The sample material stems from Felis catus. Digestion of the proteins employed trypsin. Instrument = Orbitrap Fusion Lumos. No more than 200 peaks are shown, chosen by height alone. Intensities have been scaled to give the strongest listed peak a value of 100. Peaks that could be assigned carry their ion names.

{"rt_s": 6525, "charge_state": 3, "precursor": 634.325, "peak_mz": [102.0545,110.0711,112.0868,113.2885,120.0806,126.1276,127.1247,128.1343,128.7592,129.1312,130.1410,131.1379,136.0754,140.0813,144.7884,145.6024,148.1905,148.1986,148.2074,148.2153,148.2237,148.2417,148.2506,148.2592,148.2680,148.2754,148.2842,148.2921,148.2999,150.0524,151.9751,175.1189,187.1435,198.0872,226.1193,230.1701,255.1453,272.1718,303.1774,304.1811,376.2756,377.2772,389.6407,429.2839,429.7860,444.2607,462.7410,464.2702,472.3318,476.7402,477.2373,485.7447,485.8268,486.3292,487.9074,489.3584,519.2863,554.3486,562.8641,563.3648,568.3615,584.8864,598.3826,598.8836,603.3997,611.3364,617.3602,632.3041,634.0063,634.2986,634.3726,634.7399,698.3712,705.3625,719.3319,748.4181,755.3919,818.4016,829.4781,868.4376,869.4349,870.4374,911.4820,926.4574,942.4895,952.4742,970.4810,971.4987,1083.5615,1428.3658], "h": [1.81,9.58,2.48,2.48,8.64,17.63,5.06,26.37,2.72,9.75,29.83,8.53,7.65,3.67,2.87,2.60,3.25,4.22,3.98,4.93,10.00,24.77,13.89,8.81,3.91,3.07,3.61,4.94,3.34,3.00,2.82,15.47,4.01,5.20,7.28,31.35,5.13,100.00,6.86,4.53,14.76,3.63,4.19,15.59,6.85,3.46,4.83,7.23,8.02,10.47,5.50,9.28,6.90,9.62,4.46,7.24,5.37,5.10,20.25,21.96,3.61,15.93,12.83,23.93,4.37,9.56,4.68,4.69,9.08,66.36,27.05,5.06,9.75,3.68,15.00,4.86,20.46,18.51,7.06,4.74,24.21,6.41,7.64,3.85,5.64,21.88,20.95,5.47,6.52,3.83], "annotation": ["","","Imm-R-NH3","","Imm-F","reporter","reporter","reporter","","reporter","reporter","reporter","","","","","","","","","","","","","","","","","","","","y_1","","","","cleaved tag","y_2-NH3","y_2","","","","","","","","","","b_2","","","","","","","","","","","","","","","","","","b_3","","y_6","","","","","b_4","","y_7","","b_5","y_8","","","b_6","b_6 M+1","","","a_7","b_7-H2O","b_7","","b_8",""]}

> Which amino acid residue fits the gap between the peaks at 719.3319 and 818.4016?
Spacing 99.0697 -> valine (V), residue mass 99.0684.

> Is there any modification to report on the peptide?
Reportable modification: yes; a TMT 6/10/11-plex tag on the N-terminus.

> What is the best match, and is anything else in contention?
(+229.16)-FSFSGNTLVSSSADPR (confident)

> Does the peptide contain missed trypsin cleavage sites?
Missed sites: 0.

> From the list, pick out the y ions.
y1, y2, y6, y7 and y8.